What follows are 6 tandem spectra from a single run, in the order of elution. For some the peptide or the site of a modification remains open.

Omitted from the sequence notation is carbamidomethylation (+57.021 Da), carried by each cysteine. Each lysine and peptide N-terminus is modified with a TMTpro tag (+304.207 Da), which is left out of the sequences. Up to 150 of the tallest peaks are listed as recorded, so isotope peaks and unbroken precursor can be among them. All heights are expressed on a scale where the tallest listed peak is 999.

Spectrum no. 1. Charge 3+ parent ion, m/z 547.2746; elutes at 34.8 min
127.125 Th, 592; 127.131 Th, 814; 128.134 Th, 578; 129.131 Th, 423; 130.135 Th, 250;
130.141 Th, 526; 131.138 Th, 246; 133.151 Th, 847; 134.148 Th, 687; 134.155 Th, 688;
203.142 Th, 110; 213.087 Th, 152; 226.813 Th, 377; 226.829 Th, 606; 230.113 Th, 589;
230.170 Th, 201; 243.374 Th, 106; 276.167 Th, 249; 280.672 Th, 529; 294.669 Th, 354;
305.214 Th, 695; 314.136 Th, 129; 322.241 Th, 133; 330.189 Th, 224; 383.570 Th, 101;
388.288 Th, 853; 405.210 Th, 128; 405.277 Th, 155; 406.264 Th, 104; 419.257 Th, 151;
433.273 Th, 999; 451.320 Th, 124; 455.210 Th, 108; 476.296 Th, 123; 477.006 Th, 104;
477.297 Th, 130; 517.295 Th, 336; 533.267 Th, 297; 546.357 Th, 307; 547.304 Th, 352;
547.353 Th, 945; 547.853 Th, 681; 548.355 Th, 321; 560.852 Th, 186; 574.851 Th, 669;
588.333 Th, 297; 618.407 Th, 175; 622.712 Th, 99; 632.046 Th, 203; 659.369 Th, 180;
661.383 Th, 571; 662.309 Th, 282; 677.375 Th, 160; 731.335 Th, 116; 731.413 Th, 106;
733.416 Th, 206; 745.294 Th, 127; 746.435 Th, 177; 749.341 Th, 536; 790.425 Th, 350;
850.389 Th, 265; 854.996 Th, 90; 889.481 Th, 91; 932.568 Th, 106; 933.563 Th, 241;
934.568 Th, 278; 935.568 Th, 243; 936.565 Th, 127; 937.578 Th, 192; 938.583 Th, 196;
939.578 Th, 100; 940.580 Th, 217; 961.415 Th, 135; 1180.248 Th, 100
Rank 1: QLDETSQ[+0.9840]QETR
ID confidence: high
Close rivals: none
Peak identities: 276.167 [y2]; 405.210 [y3]; 533.267 [y4]; 662.309 [y5]; 749.341 [y6]; 850.389 [y7]; 433.273 [b1]; 661.383 [b3]; 790.425 [b4]; 731.335 [y6-H2O]; 961.415 [y8-H2O]; 405.277 [a1]; 305.214 [whole tag]; 127.125 [reporter]; 127.131 [reporter]; 128.134 [reporter]; 129.131 [reporter]; 130.135 [reporter]; 130.141 [reporter]; 131.138 [reporter]; 133.151 [reporter]; 134.148 [reporter]; 134.155 [reporter]

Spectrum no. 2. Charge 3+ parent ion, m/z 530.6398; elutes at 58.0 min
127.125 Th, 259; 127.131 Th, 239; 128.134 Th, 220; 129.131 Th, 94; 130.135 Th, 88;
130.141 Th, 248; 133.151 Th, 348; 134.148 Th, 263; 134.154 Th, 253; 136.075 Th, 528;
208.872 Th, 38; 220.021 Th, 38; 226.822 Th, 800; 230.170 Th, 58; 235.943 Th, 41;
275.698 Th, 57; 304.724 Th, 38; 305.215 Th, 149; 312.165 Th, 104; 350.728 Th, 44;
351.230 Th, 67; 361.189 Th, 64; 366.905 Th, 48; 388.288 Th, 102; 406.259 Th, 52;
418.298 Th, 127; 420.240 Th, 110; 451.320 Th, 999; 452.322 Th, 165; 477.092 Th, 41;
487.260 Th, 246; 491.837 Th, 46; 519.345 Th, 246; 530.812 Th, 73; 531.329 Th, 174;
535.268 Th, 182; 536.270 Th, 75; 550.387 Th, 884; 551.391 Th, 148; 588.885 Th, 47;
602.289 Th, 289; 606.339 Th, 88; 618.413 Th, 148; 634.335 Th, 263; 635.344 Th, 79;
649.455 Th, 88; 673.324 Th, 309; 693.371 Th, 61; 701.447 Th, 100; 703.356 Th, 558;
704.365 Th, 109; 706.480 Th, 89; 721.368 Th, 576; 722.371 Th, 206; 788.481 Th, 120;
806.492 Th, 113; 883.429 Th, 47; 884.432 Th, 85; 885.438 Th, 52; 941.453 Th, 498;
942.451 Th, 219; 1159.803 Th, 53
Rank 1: DS[+27.9949]VSYGVVK
ID confidence: high
Close rivals: none
Peak identities: 451.320 [y1]; 550.387 [y2]; 275.698 [y2 2+]; 649.455 [y3]; 706.480 [y4]; 420.240 [b1]; 535.268 [b2]; 634.335 [b3]; 721.368 [b4]; 884.432 [b5]; 941.453 [b6]; 703.356 [b4-H2O]; 606.339 [a3]; 693.371 [a4]; 136.075 [imm(Y)]; 305.215 [whole tag]; 127.125 [reporter]; 127.131 [reporter]; 128.134 [reporter]; 129.131 [reporter]; 130.135 [reporter]; 130.141 [reporter]; 133.151 [reporter]; 134.148 [reporter]; 134.154 [reporter]; 452.322 [y1 iso1]; 536.270 [b2 iso1]; 551.391 [y2 iso1]; 635.344 [b3 iso1]; 704.365 [b4-H2O iso1]; 722.371 [b4 iso1]; 885.438 [b5 iso1]; 942.451 [b6 iso1]

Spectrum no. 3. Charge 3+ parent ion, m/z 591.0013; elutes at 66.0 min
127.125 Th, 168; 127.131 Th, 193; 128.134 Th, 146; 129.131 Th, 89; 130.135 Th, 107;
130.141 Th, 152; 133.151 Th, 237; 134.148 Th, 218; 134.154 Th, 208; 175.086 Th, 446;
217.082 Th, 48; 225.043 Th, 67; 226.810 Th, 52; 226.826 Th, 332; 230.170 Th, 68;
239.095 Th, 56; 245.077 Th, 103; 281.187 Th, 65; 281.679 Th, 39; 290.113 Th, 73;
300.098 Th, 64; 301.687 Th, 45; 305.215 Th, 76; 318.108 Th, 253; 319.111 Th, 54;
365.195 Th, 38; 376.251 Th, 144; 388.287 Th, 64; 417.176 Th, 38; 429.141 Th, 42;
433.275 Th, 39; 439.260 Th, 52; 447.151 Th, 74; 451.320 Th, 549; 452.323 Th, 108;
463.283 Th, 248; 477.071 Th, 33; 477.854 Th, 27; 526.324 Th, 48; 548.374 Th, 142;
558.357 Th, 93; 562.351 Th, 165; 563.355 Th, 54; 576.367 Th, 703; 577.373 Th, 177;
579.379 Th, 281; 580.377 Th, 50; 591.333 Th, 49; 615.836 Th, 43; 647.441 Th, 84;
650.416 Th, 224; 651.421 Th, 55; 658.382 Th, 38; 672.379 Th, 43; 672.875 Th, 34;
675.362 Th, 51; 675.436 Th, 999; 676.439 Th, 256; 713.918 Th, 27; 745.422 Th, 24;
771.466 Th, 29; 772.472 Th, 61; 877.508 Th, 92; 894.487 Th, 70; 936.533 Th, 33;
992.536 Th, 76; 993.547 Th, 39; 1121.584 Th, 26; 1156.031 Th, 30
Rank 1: ASLVW[+15.9949]DEAQK
ID confidence: high
Close rivals: none
Peak identities: 451.320 [y1]; 579.379 [y2]; 650.416 [y3]; 894.487 [y5]; 376.251 [b1]; 463.283 [b2]; 576.367 [b3]; 675.436 [b4]; 877.508 [b5]; 992.536 [b6]; 1121.584 [b7]; 562.351 [y2-NH3]; 281.679 [y2-NH3 2+]; 558.357 [b3-H2O]; 548.374 [a3]; 647.441 [a4]; 217.082 [internal-DE-CO]; 245.077 [internal-DE]; 290.113 [internal-W[+15.9949]D-CO]; 318.108 [internal-W[+15.9949]D]; 417.176 [internal-VW[+15.9949]D]; 429.141 [internal-W[+15.9949]DE-H2O]; 447.151 [internal-W[+15.9949]DE]; 305.215 [whole tag]; 127.125 [reporter]; 127.131 [reporter]; 128.134 [reporter]; 129.131 [reporter]; 130.135 [reporter]; 130.141 [reporter]; 133.151 [reporter]; 134.148 [reporter]; 134.154 [reporter]; 319.111 [internal-W[+15.9949]D iso1]; 452.323 [y1 iso1]; 563.355 [y2-NH3 iso1]; 577.373 [b3 iso1]; 580.377 [y2 iso1]; 651.421 [y3 iso1]; 676.439 [b4 iso1]; 993.547 [b6 iso1]

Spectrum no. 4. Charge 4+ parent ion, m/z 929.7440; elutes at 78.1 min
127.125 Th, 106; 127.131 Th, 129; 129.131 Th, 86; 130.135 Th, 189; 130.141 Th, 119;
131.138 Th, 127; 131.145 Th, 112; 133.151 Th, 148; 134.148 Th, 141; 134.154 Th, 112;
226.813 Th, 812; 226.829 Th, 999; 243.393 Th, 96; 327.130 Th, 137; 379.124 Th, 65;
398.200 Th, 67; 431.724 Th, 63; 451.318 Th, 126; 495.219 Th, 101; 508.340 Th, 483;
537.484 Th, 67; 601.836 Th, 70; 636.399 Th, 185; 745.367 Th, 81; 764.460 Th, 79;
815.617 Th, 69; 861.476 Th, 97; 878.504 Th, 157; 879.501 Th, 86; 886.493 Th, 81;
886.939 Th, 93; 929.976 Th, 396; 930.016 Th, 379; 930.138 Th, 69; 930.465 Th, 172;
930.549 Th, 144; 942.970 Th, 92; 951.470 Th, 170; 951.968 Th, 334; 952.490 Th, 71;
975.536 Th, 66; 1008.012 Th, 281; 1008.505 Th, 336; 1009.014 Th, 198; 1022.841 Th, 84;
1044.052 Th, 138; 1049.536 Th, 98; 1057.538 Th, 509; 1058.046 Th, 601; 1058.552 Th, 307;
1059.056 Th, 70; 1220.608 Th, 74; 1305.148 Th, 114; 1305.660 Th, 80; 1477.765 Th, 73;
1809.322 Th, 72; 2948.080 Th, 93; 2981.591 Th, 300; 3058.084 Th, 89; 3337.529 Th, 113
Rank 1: VENNTLNLTW[+31.9898]NHELVPGGDVSVINQQGK
ID confidence: very low
Close rivals: none
Peak identities: 451.318 [y1]; 508.340 [y2]; 636.399 [y3]; 764.460 [y4]; 878.504 [y5]; 975.536 [b6]; 886.939 [b12 2+]; 951.470 [b13 2+]; 1008.012 [b14 2+]; 1057.538 [b15 2+]; 1220.608 [b19 2+]; 861.476 [y5-NH3]; 1305.148 [b21-NH3 2+]; 327.130 [internal-PGGD]; 127.125 [reporter]; 127.131 [reporter]; 129.131 [reporter]; 130.135 [reporter]; 130.141 [reporter]; 131.138 [reporter]; 131.145 [reporter]; 133.151 [reporter]; 134.148 [reporter]; 134.154 [reporter]; 879.501 [y5 iso1]; 951.968 [b13 2+ iso1]; 1008.505 [b14 2+ iso1]; 1009.014 [b14 2+ iso2]; 1058.046 [b15 2+ iso1]; 1058.552 [b15 2+ iso2]; 1059.056 [b15 2+ iso3]; 1305.660 [b21-NH3 2+ iso1]

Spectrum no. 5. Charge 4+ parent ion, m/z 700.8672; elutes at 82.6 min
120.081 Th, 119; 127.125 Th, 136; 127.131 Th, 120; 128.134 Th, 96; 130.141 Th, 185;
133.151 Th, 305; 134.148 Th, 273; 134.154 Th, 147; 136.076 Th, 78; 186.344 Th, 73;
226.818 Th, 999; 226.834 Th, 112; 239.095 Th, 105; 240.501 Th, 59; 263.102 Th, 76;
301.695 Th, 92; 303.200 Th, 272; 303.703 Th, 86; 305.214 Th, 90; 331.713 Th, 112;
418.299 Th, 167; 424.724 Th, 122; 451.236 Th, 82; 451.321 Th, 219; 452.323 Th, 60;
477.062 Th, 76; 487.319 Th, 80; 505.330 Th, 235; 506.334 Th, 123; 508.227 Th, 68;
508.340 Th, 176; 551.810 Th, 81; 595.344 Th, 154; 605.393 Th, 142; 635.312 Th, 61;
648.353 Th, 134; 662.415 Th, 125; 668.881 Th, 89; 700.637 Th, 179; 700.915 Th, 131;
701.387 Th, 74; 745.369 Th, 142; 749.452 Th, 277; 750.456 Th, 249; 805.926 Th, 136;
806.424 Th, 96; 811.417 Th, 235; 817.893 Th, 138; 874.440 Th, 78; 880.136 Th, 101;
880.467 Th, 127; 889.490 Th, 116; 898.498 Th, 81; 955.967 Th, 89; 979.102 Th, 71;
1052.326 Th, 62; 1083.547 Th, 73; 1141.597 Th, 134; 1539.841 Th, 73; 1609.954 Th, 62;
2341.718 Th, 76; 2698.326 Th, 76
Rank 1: S[+27.9949]VEYMAAQGVEHLYEVGPGK
ID confidence: high
Close rivals: none
Peak identities: 451.321 [y1]; 508.340 [y2]; 605.393 [y3]; 303.200 [y3 2+]; 662.415 [y4]; 331.713 [y4 2+]; 648.353 [b3]; 811.417 [b4]; 817.893 [b12 2+]; 874.440 [b13 2+]; 955.967 [b14 2+]; 136.076 [imm(Y)]; 305.214 [whole tag]; 127.125 [reporter]; 127.131 [reporter]; 128.134 [reporter]; 130.141 [reporter]; 133.151 [reporter]; 134.148 [reporter]; 134.154 [reporter]; 303.703 [y3 2+ iso1]; 452.323 [y1 iso1]

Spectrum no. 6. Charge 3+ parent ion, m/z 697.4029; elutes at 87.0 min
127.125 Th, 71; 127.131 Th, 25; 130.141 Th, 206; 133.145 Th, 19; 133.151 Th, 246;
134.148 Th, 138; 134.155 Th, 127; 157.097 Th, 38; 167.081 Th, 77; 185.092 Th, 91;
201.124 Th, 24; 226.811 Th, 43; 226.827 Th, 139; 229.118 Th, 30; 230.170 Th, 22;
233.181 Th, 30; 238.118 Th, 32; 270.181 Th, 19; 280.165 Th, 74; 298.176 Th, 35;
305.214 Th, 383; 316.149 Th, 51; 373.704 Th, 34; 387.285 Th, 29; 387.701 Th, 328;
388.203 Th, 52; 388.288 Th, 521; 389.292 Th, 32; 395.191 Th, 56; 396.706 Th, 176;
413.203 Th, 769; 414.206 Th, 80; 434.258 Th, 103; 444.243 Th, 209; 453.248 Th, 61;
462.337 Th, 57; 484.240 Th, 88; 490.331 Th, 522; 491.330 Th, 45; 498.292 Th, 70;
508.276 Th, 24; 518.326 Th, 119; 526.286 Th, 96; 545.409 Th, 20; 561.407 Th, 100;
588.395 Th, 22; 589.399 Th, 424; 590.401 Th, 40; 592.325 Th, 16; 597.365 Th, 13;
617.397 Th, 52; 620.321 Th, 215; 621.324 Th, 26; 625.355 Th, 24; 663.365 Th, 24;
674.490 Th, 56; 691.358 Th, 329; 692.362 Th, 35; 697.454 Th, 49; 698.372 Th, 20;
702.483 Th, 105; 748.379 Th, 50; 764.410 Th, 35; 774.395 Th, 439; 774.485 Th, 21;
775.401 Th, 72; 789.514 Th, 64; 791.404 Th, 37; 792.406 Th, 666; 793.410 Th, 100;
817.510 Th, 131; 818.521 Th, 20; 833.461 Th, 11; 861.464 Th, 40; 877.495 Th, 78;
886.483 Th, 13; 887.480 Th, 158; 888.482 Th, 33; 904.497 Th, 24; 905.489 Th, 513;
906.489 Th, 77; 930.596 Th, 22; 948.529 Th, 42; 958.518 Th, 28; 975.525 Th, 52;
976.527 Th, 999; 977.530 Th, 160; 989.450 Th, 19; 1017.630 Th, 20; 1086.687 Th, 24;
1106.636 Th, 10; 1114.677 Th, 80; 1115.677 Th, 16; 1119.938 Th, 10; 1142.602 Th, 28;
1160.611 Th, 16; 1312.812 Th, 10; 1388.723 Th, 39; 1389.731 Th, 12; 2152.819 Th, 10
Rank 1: no confident match

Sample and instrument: The proteins were cleaved with trypsin. Instrument: Orbitrap Fusion Lumos.